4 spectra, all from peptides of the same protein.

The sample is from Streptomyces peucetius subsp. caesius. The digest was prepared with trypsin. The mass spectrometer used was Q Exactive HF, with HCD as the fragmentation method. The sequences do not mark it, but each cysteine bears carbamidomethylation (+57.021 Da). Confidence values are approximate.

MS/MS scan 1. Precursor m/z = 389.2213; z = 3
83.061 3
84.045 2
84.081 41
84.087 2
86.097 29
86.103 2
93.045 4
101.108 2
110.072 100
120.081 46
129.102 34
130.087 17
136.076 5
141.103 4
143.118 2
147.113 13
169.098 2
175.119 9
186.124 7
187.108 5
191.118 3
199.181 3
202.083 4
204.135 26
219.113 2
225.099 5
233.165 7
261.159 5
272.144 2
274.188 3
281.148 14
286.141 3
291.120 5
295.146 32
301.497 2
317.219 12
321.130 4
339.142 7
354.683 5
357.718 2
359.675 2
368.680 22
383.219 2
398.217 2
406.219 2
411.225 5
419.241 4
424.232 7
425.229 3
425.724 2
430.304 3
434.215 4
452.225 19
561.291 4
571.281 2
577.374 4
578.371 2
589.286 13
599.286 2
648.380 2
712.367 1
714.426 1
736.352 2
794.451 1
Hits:
#1 HSNLHFIIGK | firm, 99%
Ion assignments:
83.061 3 none
84.045 2 none
84.081 41 imm(K-NH3)
84.087 2 none
86.097 29 imm(L/I)
86.103 2 none
93.045 4 none
101.108 2 imm(K)
110.072 100 imm(H)
120.081 46 imm(F)
129.102 34 y1-H2O
130.087 17 y1-NH3
136.076 5 none
141.103 4 none
143.118 2 none
147.113 13 y1
169.098 2 none
175.119 9 none
186.124 7 y2-H2O
187.108 5 y2-NH3
191.118 3 none
199.181 3 none
202.083 4 int SN
204.135 26 y2
219.113 2 none
225.099 5 b2
233.165 7 int FI-CO
261.159 5 int FI
272.144 2 none
274.188 3 none
281.148 14 none
286.141 3 b5-H2O^2
291.120 5 none
295.146 32 b5^2
301.497 2 none
317.219 12 y3
321.130 4 b3-H2O
339.142 7 b3
354.683 5 none
357.718 2 y6^2
359.675 2 b6-H2O^2
368.680 22 b6^2
383.219 2 precursor-H2O^3
398.217 2 int LHF
406.219 2 none
411.225 5 none
419.241 4 none
424.232 7 a4
425.229 3 none
425.724 2 none
430.304 3 y4
434.215 4 b4-H2O
452.225 19 b4
561.291 4 a5
571.281 2 none
577.374 4 y5
578.371 2 none
589.286 13 b5
599.286 2 none
648.380 2 none
712.367 1 none
714.426 1 y6
736.352 2 b6
794.451 1 none

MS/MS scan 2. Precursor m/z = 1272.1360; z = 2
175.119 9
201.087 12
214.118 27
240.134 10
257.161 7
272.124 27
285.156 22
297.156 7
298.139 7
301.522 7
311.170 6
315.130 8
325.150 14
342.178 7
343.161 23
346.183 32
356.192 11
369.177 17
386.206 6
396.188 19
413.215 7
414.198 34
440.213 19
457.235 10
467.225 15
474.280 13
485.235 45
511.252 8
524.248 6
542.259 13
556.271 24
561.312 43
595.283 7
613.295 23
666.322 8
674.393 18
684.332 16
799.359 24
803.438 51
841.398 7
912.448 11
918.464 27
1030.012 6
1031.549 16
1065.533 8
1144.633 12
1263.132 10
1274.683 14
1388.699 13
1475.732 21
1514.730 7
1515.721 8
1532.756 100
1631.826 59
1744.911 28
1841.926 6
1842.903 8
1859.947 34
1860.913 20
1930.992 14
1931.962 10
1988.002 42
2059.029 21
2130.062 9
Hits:
#1 AAAAEAAGADIVGSDELIDEISKGNR | firm, 99%
Ion assignments:
175.119 9 y1
201.087 12 int AE
214.118 27 b3
240.134 10 none
257.161 7 a4
272.124 27 int AAE
285.156 22 b4
297.156 7 none
298.139 7 none
301.522 7 none
311.170 6 none
315.130 8 int AGAD
325.150 14 none
342.178 7 none
343.161 23 int AAAE
346.183 32 y3
356.192 11 none
369.177 17 none
386.206 6 a5
396.188 19 b5-H2O
413.215 7 none
414.198 34 b5
440.213 19 none
457.235 10 none
467.225 15 b6-H2O
474.280 13 y4
485.235 45 b6
511.252 8 none
524.248 6 none
542.259 13 none
556.271 24 b7
561.312 43 y5
595.283 7 b8-H2O
613.295 23 b8
666.322 8 b9-H2O
674.393 18 y6
684.332 16 b9
799.359 24 b10
803.438 51 y7
841.398 7 none
912.448 11 b11
918.464 27 y8
1030.012 6 y20^2
1031.549 16 y9
1065.533 8 y21^2
1144.633 12 y10
1263.132 10 precursor-H2O^2
1274.683 14 none
1388.699 13 y12
1475.732 21 y13
1514.730 7 none
1515.721 8 y14-NH3
1532.756 100 y14
1631.826 59 y15
1744.911 28 y16
1841.926 6 y17-H2O
1842.903 8 y17-NH3
1859.947 34 y17
1860.913 20 none
1930.992 14 none
1931.962 10 none
1988.002 42 y19
2059.029 21 y20
2130.062 9 y21

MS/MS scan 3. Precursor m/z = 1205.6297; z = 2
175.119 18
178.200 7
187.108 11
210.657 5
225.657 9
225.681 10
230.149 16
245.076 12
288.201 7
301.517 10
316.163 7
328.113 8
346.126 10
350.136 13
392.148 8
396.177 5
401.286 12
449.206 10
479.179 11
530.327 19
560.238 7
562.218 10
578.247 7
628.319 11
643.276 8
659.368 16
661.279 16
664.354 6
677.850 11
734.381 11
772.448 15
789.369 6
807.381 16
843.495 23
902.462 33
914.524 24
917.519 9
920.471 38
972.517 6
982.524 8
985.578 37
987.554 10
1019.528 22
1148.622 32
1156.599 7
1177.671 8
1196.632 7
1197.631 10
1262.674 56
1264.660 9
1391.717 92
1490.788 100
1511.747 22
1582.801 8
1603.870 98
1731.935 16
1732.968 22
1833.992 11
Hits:
#1 VSFDETKLVENYAAALEEILR | firm, 99%
Ion assignments:
175.119 18 y1
178.200 7 none
187.108 11 b2
210.657 5 none
225.657 9 none
225.681 10 none
230.149 16 int TK
245.076 12 int DE
288.201 7 y2
301.517 10 none
316.163 7 b3-H2O
328.113 8 int DET-H2O
346.126 10 int DET
350.136 13 int SFD
392.148 8 int FDE
396.177 5 none
401.286 12 y3
449.206 10 b4
479.179 11 int SFDE
530.327 19 y4
560.238 7 b5-H2O
562.218 10 none
578.247 7 b5
628.319 11 none
643.276 8 none
659.368 16 y5
661.279 16 b6-H2O
664.354 6 none
677.850 11 none
734.381 11 none
772.448 15 y6
789.369 6 b7-H2O
807.381 16 b7
843.495 23 y7
902.462 33 b8-H2O
914.524 24 y8
917.519 9 none
920.471 38 b8
972.517 6 y17-H2O^2
982.524 8 none
985.578 37 y9
987.554 10 none
1019.528 22 b9
1148.622 32 y10
1156.599 7 none
1177.671 8 none
1196.632 7 precursor-H2O^2
1197.631 10 none
1262.674 56 y11
1264.660 9 none
1391.717 92 y12
1490.788 100 y13
1511.747 22 none
1582.801 8 none
1603.870 98 y14
1731.935 16 y15
1732.968 22 none
1833.992 11 none

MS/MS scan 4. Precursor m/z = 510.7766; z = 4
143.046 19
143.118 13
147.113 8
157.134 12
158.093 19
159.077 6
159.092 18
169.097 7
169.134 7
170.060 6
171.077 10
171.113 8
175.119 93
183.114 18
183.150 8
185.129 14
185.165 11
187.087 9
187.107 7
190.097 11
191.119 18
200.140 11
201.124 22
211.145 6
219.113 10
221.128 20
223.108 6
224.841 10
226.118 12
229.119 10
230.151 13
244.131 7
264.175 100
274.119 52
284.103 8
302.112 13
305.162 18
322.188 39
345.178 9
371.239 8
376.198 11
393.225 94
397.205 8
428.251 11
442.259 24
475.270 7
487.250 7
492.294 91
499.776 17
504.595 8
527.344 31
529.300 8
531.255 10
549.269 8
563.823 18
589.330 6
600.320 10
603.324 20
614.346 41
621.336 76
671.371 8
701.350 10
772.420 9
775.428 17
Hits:
#1 LAKDTAATKFDGTVEVAFR | firm, 99%
Ion assignments:
143.046 19 none
143.118 13 int VA-CO
147.113 8 none
157.134 12 a2
158.093 19 y1-NH3
159.077 6 int GT
159.092 18 none
169.097 7 none
169.134 7 none
170.060 6 none
171.077 10 none
171.113 8 int VA
175.119 93 y1
183.114 18 int TV-H2O
183.150 8 none
185.129 14 b2
185.165 11 none
187.087 9 none
187.107 7 none
190.097 11 none
191.119 18 int AF-CO
200.140 11 int AK
201.124 22 int TV
211.145 6 none
219.113 10 int AF
221.128 20 none
223.108 6 none
224.841 10 none
226.118 12 none
229.119 10 int VE
230.151 13 int TK
244.131 7 int KD
264.175 100 none
274.119 52 none
284.103 8 none
302.112 13 none
305.162 18 y2-NH3
322.188 39 y2
345.178 9 int KDT
371.239 8 none
376.198 11 y3-NH3
393.225 94 y3
397.205 8 none
428.251 11 b4
442.259 24 none
475.270 7 y4-NH3
487.250 7 none
492.294 91 y4
499.776 17 none
504.595 8 none
527.344 31 none
529.300 8 b5
531.255 10 none
549.269 8 none
563.823 18 none
589.330 6 none
600.320 10 none
603.324 20 y5-H2O
614.346 41 none
621.336 76 y5
671.371 8 b7
701.350 10 none
772.420 9 b8
775.428 17 none

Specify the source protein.
Large ribosomal subunit protein uL1 (rplA, A0ABY6I9X2).

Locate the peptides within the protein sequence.
LAKDTAATKFDGTVEVAFR (28-46), AAAAEAAGADIVGSDELIDEISKGNR (83-108), HSNLHFIIGK (169-178), VSFDETKLVENYAAALEEILR (179-199).

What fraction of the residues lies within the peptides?
31% coverage, from 76 of 242 residues.